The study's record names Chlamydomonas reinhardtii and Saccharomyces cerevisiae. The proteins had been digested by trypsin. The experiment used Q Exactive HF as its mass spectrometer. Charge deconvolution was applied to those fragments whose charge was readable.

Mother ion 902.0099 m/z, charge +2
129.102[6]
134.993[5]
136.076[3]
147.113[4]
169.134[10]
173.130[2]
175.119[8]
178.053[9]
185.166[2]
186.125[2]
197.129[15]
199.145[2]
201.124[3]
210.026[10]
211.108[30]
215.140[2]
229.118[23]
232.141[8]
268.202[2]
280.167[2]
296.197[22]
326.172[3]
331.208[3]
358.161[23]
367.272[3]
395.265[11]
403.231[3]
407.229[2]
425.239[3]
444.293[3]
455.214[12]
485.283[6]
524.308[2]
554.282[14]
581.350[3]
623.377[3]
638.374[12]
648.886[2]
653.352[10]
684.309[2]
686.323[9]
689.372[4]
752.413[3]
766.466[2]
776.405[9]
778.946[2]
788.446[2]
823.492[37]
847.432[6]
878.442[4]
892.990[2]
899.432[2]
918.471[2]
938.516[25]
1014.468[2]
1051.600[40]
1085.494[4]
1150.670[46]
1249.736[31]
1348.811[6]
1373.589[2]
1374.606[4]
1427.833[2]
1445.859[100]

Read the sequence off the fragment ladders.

Precursor (2+) at m/z 902.0099: neutral mass 1802.005 Da.

In the y series, reading runs from the C-terminus and begins at water plus a proton (19.018):
y1 175.119: +156.101 = R
y2 232.141: +57.022 = G
y3 331.208: +99.067 = V
y4 444.293: +113.085 = L/I
y5 581.350: +137.057 = H
y6 638.374: +57.024 = G
y7 766.466: +128.092 = K
y8 823.492: +57.026 = G
y9 938.516: +115.024 = D
y10 1051.600: +113.084 = L/I
y11 1150.670: +99.070 = V
y12 1249.736: +99.066 = V
y13 1348.811: +99.075 = V
y14 1445.859: +97.048 = P
Delta (MH+ - last y): 357.15 = residues not identified by this step

b series, N-terminal residue first, counted from a proton (1.007):
b2 229.118: +228.111 = a gap that may be D + L/I, or E + V, or M + P (this step gives no order)
b3 358.161: +129.043 = E
b4 455.214: +97.053 = P
b5 554.282: +99.068 = V
b6 653.352: +99.070 = V
b7 752.413: +99.061 = V

Sequence with mass gaps: <228.111>EPVVVLDGKGHLVGR. Mass does not tell L from I, so L stands for either.

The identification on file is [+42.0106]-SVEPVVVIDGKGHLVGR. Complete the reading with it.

228.111 = [+42.0106]-SV (calculated 228.111)
Its calculated mass is 1802.005 Da, and the precursor gives 1802.005.

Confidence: secure, 99%
Ion assignments: y14 (1445.859), y11 (1150.670), y10 (1051.600), y8 (823.492), y12 (1249.736), b2-H2O (211.108), y9 (938.516), b3 (358.161), b2 (229.118), internal PVV (296.197), internal PV (197.129), b5 (554.282), b4 (455.214), y6 (638.374), internal PVVV (395.265), b6 (653.352), internal PV-CO (169.134), y1 (175.119), y2 (232.141), y13 (1348.811), internal PVVVID (623.377), a2 (201.124), y4 (444.293), internal VEP (326.172), internal VEPV (425.239), y5 (581.350), y3 (331.208), b7 (752.413), internal VV (199.145), y7 (766.466), internal GK (186.125), y15-H2O^2 (778.946)